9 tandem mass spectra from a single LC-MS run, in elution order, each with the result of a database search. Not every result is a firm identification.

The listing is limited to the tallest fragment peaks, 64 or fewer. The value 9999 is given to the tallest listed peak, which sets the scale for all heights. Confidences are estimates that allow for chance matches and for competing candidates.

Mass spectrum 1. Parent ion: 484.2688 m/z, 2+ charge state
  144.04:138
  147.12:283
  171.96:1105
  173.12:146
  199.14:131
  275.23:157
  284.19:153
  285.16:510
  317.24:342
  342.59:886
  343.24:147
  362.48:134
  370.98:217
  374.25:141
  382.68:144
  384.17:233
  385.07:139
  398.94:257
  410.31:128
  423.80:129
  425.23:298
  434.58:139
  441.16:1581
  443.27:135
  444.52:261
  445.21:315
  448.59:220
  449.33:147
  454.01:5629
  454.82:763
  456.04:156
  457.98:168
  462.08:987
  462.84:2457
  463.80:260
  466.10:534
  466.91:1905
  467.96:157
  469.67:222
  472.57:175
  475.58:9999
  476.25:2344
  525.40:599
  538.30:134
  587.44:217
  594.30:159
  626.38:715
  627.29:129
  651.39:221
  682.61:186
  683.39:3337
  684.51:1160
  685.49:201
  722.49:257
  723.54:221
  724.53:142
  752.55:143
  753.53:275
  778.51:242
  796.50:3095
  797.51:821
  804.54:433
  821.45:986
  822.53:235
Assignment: (carb)-QLGTAHAVK (probable, 90%)
Annotation:
  144.04:138 unassigned
  147.12:283 y1
  171.96:1105 b1
  173.12:146 unassigned
  199.14:131 unassigned
  275.23:157 unassigned
  284.19:153 unassigned
  285.16:510 b2
  317.24:342 y3
  342.59:886 y7²⁺
  343.24:147 unassigned
  362.48:134 unassigned
  370.98:217 unassigned
  374.25:141 unassigned
  382.68:144 unassigned
  384.17:233 unassigned
  385.07:139 unassigned
  398.94:257 y8²⁺
  410.31:128 unassigned
  423.80:129 unassigned
  425.23:298 b4-H2O
  434.58:139 unassigned
  441.16:1581 unassigned
  443.27:135 unassigned
  444.52:261 unassigned
  445.21:315 unassigned
  448.59:220 unassigned
  449.33:147 unassigned
  454.01:5629 unassigned
  454.82:763 unassigned
  456.04:156 unassigned
  457.98:168 unassigned
  462.08:987 unassigned
  462.84:2457 unassigned
  463.80:260 unassigned
  466.10:534 unassigned
  466.91:1905 unassigned
  467.96:157 unassigned
  469.67:222 unassigned
  472.57:175 unassigned
  475.58:9999 p-H2O²⁺
  476.25:2344 p-NH3²⁺
  525.40:599 y5
  538.30:134 unassigned
  587.44:217 unassigned
  594.30:159 unassigned
  626.38:715 y6
  627.29:129 y6 M+1
  651.39:221 b6
  682.61:186 unassigned
  683.39:3337 y7
  684.51:1160 y7 M+1
  685.49:201 unassigned
  722.49:257 b7
  723.54:221 unassigned
  724.53:142 unassigned
  752.55:143 unassigned
  753.53:275 unassigned
  778.51:242 y8-H2O
  796.50:3095 y8
  797.51:821 y8 M+1
  804.54:433 b8-NH3
  821.45:986 b8
  822.53:235 b8 M+1

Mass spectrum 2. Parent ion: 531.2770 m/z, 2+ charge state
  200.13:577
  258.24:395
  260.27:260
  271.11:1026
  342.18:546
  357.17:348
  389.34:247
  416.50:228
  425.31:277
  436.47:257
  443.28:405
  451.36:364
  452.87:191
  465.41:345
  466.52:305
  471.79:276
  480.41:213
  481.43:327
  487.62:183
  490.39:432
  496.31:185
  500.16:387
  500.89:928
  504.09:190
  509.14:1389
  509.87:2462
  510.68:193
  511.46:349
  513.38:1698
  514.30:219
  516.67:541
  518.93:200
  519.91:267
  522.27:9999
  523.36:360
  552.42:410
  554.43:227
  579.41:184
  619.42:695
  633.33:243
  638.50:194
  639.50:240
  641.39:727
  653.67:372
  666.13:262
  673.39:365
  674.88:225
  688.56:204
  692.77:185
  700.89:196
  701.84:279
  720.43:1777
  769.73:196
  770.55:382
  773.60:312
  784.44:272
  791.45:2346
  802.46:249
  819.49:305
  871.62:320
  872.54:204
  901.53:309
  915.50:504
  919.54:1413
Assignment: (carb)-VGAATETELK (probable, 85%)
Annotation:
  200.13:577 b2
  258.24:395 unassigned
  260.27:260 y2
  271.11:1026 b3
  342.18:546 b4
  357.17:348 unassigned
  389.34:247 y3
  416.50:228 unassigned
  425.31:277 b5-H2O
  436.47:257 unassigned
  443.28:405 b5
  451.36:364 unassigned
  452.87:191 unassigned
  465.41:345 unassigned
  466.52:305 unassigned
  471.79:276 unassigned
  480.41:213 unassigned
  481.43:327 unassigned
  487.62:183 unassigned
  490.39:432 y4
  496.31:185 unassigned
  500.16:387 unassigned
  500.89:928 unassigned
  504.09:190 unassigned
  509.14:1389 unassigned
  509.87:2462 unassigned
  510.68:193 unassigned
  511.46:349 unassigned
  513.38:1698 unassigned
  514.30:219 unassigned
  516.67:541 unassigned
  518.93:200 unassigned
  519.91:267 unassigned
  522.27:9999 p-H2O²⁺
  523.36:360 unassigned
  552.42:410 unassigned
  554.43:227 unassigned
  579.41:184 unassigned
  619.42:695 y5
  633.33:243 unassigned
  638.50:194 unassigned
  639.50:240 unassigned
  641.39:727 unassigned
  653.67:372 unassigned
  666.13:262 unassigned
  673.39:365 b7
  674.88:225 unassigned
  688.56:204 unassigned
  692.77:185 unassigned
  700.89:196 unassigned
  701.84:279 unassigned
  720.43:1777 y6
  769.73:196 unassigned
  770.55:382 unassigned
  773.60:312 unassigned
  784.44:272 b8-H2O
  791.45:2346 y7
  802.46:249 b8
  819.49:305 unassigned
  871.62:320 unassigned
  872.54:204 unassigned
  901.53:309 y9-H2O
  915.50:504 b9
  919.54:1413 y9

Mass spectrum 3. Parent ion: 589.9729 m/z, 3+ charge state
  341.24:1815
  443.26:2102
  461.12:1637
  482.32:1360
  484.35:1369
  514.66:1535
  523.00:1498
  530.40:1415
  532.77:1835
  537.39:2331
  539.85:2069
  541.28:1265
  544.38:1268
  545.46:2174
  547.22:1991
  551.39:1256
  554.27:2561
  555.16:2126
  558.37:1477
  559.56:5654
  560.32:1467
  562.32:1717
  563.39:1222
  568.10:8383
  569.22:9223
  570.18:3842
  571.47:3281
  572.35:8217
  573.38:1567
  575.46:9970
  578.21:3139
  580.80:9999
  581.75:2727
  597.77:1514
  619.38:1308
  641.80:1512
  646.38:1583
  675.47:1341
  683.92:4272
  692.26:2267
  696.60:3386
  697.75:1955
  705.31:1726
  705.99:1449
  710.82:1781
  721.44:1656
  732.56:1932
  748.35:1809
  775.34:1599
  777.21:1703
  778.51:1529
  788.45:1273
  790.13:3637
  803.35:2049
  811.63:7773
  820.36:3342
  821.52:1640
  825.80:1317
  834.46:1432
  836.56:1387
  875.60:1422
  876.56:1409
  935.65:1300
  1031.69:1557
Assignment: unidentified

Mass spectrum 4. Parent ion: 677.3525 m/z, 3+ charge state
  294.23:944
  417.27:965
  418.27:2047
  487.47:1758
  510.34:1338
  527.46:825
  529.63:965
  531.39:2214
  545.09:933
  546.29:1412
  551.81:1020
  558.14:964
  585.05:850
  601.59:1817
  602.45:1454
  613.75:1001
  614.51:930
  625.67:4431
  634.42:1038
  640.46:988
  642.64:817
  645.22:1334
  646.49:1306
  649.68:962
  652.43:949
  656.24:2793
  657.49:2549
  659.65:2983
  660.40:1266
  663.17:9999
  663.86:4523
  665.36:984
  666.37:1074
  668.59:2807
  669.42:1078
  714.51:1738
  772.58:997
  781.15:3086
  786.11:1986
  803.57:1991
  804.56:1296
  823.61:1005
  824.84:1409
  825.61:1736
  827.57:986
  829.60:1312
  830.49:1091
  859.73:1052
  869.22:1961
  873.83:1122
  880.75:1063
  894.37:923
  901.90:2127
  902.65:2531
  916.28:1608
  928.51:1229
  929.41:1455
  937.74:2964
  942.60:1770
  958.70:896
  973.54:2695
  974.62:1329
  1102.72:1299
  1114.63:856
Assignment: (carb)-LAGGKPVYVEGLEENHFK (probable, 85%)
Annotation:
  294.23:944 y2
  417.27:965 unassigned
  418.27:2047 unassigned
  487.47:1758 y8²⁺
  510.34:1338 unassigned
  527.46:825 unassigned
  529.63:965 b10²⁺
  531.39:2214 unassigned
  545.09:933 unassigned
  546.29:1412 unassigned
  551.81:1020 y9²⁺
  558.14:964 b11²⁺
  585.05:850 unassigned
  601.59:1817 y10²⁺
  602.45:1454 unassigned
  613.75:1001 unassigned
  614.51:930 unassigned
  625.67:4431 y17³⁺
  634.42:1038 unassigned
  640.46:988 unassigned
  642.64:817 unassigned
  645.22:1334 unassigned
  646.49:1306 unassigned
  649.68:962 unassigned
  652.43:949 unassigned
  656.24:2793 unassigned
  657.49:2549 unassigned
  659.65:2983 unassigned
  660.40:1266 unassigned
  663.17:9999 unassigned
  663.86:4523 unassigned
  665.36:984 unassigned
  666.37:1074 b7
  668.59:2807 unassigned
  669.42:1078 unassigned
  714.51:1738 unassigned
  772.58:997 unassigned
  781.15:3086 y13²⁺
  786.11:1986 unassigned
  803.57:1991 y6
  804.56:1296 y6 M+1
  823.61:1005 unassigned
  824.84:1409 unassigned
  825.61:1736 unassigned
  827.57:986 unassigned
  829.60:1312 b8
  830.49:1091 unassigned
  859.73:1052 unassigned
  869.22:1961 b16²⁺
  873.83:1122 y15²⁺
  880.75:1063 unassigned
  894.37:923 unassigned
  901.90:2127 unassigned
  902.65:2531 unassigned
  916.28:1608 unassigned
  928.51:1229 b9
  929.41:1455 unassigned
  937.74:2964 y17²⁺
  942.60:1770 b17²⁺
  958.70:896 unassigned
  973.54:2695 y8
  974.62:1329 y8 M+1
  1102.72:1299 y9
  1114.63:856 b11

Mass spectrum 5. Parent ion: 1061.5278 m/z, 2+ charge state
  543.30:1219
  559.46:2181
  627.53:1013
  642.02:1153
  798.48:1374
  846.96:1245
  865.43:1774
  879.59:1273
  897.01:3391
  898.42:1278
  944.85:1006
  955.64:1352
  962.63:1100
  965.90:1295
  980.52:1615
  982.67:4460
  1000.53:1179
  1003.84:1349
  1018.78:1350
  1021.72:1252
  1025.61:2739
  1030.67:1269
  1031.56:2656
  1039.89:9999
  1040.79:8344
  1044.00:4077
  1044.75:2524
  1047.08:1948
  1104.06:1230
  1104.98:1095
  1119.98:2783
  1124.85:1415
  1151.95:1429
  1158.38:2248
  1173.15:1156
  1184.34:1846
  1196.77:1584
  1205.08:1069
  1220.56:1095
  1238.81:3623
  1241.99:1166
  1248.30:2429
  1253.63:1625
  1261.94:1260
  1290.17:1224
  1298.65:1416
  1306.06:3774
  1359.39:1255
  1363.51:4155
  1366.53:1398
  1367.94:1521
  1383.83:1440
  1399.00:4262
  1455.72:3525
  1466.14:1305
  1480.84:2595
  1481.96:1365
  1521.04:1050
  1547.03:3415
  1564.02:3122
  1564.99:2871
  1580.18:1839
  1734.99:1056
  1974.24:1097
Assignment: (carb)-DGDVLVLENVRFYPGEEK (uncertain, 60%)
Annotation:
  543.30:1219 b5
  559.46:2181 y5
  627.53:1013 b11²⁺
  642.02:1153 unassigned
  798.48:1374 unassigned
  846.96:1245 unassigned
  865.43:1774 unassigned
  879.59:1273 unassigned
  897.01:3391 unassigned
  898.42:1278 unassigned
  944.85:1006 unassigned
  955.64:1352 unassigned
  962.63:1100 unassigned
  965.90:1295 unassigned
  980.52:1615 b9-H2O
  982.67:4460 y17²⁺
  1000.53:1179 unassigned
  1003.84:1349 unassigned
  1018.78:1350 unassigned
  1021.72:1252 unassigned
  1025.61:2739 y8
  1030.67:1269 unassigned
  1031.56:2656 unassigned
  1039.89:9999 unassigned
  1040.79:8344 unassigned
  1044.00:4077 unassigned
  1044.75:2524 unassigned
  1047.08:1948 unassigned
  1104.06:1230 unassigned
  1104.98:1095 unassigned
  1119.98:2783 unassigned
  1124.85:1415 y9
  1151.95:1429 unassigned
  1158.38:2248 unassigned
  1173.15:1156 unassigned
  1184.34:1846 unassigned
  1196.77:1584 unassigned
  1205.08:1069 unassigned
  1220.56:1095 unassigned
  1238.81:3623 y10
  1241.99:1166 unassigned
  1248.30:2429 unassigned
  1253.63:1625 b11
  1261.94:1260 unassigned
  1290.17:1224 unassigned
  1298.65:1416 unassigned
  1306.06:3774 unassigned
  1359.39:1255 unassigned
  1363.51:4155 unassigned
  1366.53:1398 unassigned
  1367.94:1521 y11
  1383.83:1440 b12-NH3
  1399.00:4262 unassigned
  1455.72:3525 unassigned
  1466.14:1305 unassigned
  1480.84:2595 y12
  1481.96:1365 y12 M+1
  1521.04:1050 unassigned
  1547.03:3415 unassigned
  1564.02:3122 b13
  1564.99:2871 b13 M+1
  1580.18:1839 y13
  1734.99:1056 unassigned
  1974.24:1097 unassigned

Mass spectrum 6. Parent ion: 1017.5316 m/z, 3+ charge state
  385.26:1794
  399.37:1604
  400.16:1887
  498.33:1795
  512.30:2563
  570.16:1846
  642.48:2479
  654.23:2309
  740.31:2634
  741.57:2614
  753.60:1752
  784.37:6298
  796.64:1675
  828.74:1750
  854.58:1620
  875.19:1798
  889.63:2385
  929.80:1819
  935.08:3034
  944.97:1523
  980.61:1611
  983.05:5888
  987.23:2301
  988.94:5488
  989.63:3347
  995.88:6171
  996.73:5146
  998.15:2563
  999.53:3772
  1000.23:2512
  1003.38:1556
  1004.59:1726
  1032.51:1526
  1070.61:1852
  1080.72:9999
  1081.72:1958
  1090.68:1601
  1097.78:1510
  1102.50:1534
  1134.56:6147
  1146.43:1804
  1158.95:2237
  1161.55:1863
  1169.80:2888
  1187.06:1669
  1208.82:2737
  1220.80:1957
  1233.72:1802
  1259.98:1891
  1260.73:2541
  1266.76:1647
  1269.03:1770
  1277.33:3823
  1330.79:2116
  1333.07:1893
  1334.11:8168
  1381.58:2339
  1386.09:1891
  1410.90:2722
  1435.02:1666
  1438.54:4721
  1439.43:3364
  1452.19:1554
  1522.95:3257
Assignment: (carb)-NNILSQASQAM(ox)LAQANQQPQNVLQLLR (probable, 90%)
Annotation:
  385.26:1794 b3
  399.37:1604 unassigned
  400.16:1887 unassigned
  498.33:1795 b4
  512.30:2563 unassigned
  570.16:1846 unassigned
  642.48:2479 y5
  654.23:2309 unassigned
  740.31:2634 unassigned
  741.57:2614 y6
  753.60:1752 unassigned
  784.37:6298 b7
  796.64:1675 unassigned
  828.74:1750 unassigned
  854.58:1620 unassigned
  875.19:1798 unassigned
  889.63:2385 unassigned
  929.80:1819 unassigned
  935.08:3034 unassigned
  944.97:1523 unassigned
  980.61:1611 unassigned
  983.05:5888 unassigned
  987.23:2301 unassigned
  988.94:5488 unassigned
  989.63:3347 unassigned
  995.88:6171 unassigned
  996.73:5146 unassigned
  998.15:2563 unassigned
  999.53:3772 b9
  1000.23:2512 unassigned
  1003.38:1556 unassigned
  1004.59:1726 unassigned
  1032.51:1526 unassigned
  1070.61:1852 b10
  1080.72:9999 y9
  1081.72:1958 y9 M+1
  1090.68:1601 y19²⁺
  1097.78:1510 unassigned
  1102.50:1534 unassigned
  1134.56:6147 y20²⁺
  1146.43:1804 unassigned
  1158.95:2237 unassigned
  1161.55:1863 unassigned
  1169.80:2888 y21²⁺
  1187.06:1669 unassigned
  1208.82:2737 y10
  1220.80:1957 unassigned
  1233.72:1802 y22²⁺
  1259.98:1891 unassigned
  1260.73:2541 unassigned
  1266.76:1647 unassigned
  1269.03:1770 unassigned
  1277.33:3823 y23²⁺
  1330.79:2116 b12
  1333.07:1893 unassigned
  1334.11:8168 y24²⁺
  1381.58:2339 unassigned
  1386.09:1891 unassigned
  1410.90:2722 unassigned
  1435.02:1666 unassigned
  1438.54:4721 b26²⁺ or y26-H2O²⁺
  1439.43:3364 unassigned
  1452.19:1554 unassigned
  1522.95:3257 unassigned

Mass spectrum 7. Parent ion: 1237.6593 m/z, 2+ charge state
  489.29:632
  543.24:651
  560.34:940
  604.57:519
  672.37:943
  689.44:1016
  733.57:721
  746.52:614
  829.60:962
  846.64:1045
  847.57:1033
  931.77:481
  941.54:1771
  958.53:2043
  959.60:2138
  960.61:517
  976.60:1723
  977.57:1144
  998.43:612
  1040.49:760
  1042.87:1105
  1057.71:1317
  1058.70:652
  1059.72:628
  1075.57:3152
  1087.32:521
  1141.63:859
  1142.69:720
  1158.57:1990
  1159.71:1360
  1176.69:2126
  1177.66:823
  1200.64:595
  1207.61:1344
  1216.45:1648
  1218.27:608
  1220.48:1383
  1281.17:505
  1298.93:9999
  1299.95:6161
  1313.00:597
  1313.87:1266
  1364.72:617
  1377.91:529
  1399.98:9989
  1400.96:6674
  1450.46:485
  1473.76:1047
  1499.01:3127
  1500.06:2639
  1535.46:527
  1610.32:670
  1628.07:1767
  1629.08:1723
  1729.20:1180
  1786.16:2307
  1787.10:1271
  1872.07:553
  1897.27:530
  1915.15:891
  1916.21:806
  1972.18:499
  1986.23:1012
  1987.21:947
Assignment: (cam)-LNGFAEGTEVTPELLLETGVISK (favoured, 65%)
Annotation:
  489.29:632 b4
  543.24:651 unassigned
  560.34:940 b5
  604.57:519 y6
  672.37:943 b6-NH3
  689.44:1016 b6
  733.57:721 y7
  746.52:614 b7
  829.60:962 y8-NH3 or b8-H2O
  846.64:1045 y8
  847.57:1033 b8
  931.77:481 unassigned
  941.54:1771 unassigned
  958.53:2043 b9-H2O
  959.60:2138 b9-NH3
  960.61:517 b9-NH3 M+1
  976.60:1723 b9
  977.57:1144 b9 M+1
  998.43:612 unassigned
  1040.49:760 unassigned
  1042.87:1105 unassigned
  1057.71:1317 b10-H2O
  1058.70:652 unassigned
  1059.72:628 unassigned
  1075.57:3152 b10
  1087.32:521 unassigned
  1141.63:859 unassigned
  1142.69:720 unassigned
  1158.57:1990 unassigned
  1159.71:1360 unassigned
  1176.69:2126 b11
  1177.66:823 b11 M+1
  1200.64:595 unassigned
  1207.61:1344 unassigned
  1216.45:1648 unassigned
  1218.27:608 unassigned
  1220.48:1383 unassigned
  1281.17:505 unassigned
  1298.93:9999 y12
  1299.95:6161 y12 M+1
  1313.00:597 unassigned
  1313.87:1266 unassigned
  1364.72:617 unassigned
  1377.91:529 unassigned
  1399.98:9989 y13
  1400.96:6674 y13 M+1
  1450.46:485 unassigned
  1473.76:1047 unassigned
  1499.01:3127 y14
  1500.06:2639 y14 M+1
  1535.46:527 unassigned
  1610.32:670 unassigned
  1628.07:1767 y15
  1629.08:1723 y15 M+1
  1729.20:1180 y16
  1786.16:2307 y17
  1787.10:1271 y17 M+1
  1872.07:553 unassigned
  1897.27:530 y18-H2O
  1915.15:891 y18
  1916.21:806 y18 M+1
  1972.18:499 b18
  1986.23:1012 y19
  1987.21:947 y19 M+1

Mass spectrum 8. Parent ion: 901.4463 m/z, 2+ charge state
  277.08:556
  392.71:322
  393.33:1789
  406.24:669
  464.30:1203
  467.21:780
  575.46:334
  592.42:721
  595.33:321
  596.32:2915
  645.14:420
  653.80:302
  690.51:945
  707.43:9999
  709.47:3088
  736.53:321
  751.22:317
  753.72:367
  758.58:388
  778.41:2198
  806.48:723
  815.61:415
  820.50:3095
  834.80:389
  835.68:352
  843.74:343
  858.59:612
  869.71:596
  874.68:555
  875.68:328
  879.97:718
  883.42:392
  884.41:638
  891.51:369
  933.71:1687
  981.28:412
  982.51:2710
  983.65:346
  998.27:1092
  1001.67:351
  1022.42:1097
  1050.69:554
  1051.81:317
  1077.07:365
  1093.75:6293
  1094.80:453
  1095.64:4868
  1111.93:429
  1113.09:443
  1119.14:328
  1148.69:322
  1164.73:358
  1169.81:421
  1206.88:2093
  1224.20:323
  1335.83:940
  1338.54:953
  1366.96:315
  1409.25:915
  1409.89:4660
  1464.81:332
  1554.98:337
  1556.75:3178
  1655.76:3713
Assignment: (carb)-FFEEIC(cam)LLDQAFVK (probable, 90%)
Annotation:
  277.08:556 unassigned
  392.71:322 unassigned
  393.33:1789 y3
  406.24:669 unassigned
  464.30:1203 y4
  467.21:780 b3
  575.46:334 y5-NH3
  592.42:721 y5
  595.33:321 unassigned
  596.32:2915 b4
  645.14:420 unassigned
  653.80:302 unassigned
  690.51:945 y6-NH3
  707.43:9999 y6
  709.47:3088 b5
  736.53:321 unassigned
  751.22:317 unassigned
  753.72:367 unassigned
  758.58:388 unassigned
  778.41:2198 unassigned
  806.48:723 y13²⁺
  815.61:415 unassigned
  820.50:3095 y7
  834.80:389 unassigned
  835.68:352 unassigned
  843.74:343 unassigned
  858.59:612 unassigned
  869.71:596 unassigned
  874.68:555 unassigned
  875.68:328 unassigned
  879.97:718 unassigned
  883.42:392 unassigned
  884.41:638 unassigned
  891.51:369 unassigned
  933.71:1687 y8
  981.28:412 unassigned
  982.51:2710 b7
  983.65:346 b7 M+1
  998.27:1092 unassigned
  1001.67:351 unassigned
  1022.42:1097 unassigned
  1050.69:554 unassigned
  1051.81:317 unassigned
  1077.07:365 unassigned
  1093.75:6293 y9
  1094.80:453 y9 M+1
  1095.64:4868 b8
  1111.93:429 unassigned
  1113.09:443 unassigned
  1119.14:328 unassigned
  1148.69:322 unassigned
  1164.73:358 unassigned
  1169.81:421 unassigned
  1206.88:2093 y10
  1224.20:323 unassigned
  1335.83:940 y11
  1338.54:953 b10
  1366.96:315 unassigned
  1409.25:915 unassigned
  1409.89:4660 b11
  1464.81:332 y12
  1554.98:337 unassigned
  1556.75:3178 b12
  1655.76:3713 b13

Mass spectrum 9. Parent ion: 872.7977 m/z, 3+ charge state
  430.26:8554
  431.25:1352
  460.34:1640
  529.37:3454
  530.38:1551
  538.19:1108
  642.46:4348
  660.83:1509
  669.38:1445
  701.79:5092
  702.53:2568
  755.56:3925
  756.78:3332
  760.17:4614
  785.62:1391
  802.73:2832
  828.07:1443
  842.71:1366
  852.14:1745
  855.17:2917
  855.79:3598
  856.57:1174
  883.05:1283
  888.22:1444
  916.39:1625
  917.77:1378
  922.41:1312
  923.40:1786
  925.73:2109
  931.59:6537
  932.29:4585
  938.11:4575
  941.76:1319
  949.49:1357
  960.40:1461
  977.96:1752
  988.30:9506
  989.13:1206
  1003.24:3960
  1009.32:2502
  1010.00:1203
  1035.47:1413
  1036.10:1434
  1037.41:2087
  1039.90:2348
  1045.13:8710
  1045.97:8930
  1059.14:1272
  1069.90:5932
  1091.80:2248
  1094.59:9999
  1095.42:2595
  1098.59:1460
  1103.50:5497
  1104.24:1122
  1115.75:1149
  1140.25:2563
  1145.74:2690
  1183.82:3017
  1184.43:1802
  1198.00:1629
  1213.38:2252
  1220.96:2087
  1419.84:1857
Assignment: unassigned

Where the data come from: Taxon: Bacillus subtilis subsp. subtilis str. 168. It compares small protein enrichment on small-pore solid phase material, alternative proteases to trypsin (Lys-C, Arg-C, chymotrypsin) and a proteogenomic search database, and applies the protocol to cells grown under 14 conditions. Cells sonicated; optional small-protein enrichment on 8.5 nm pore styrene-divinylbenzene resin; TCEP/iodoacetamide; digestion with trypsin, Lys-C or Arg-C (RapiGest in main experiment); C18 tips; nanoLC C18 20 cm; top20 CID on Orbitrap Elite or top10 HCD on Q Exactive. Proteolysis was carried out with trypsin. Fragmentation used: CID. Expect fragment mass errors of up to 0.5 m/z.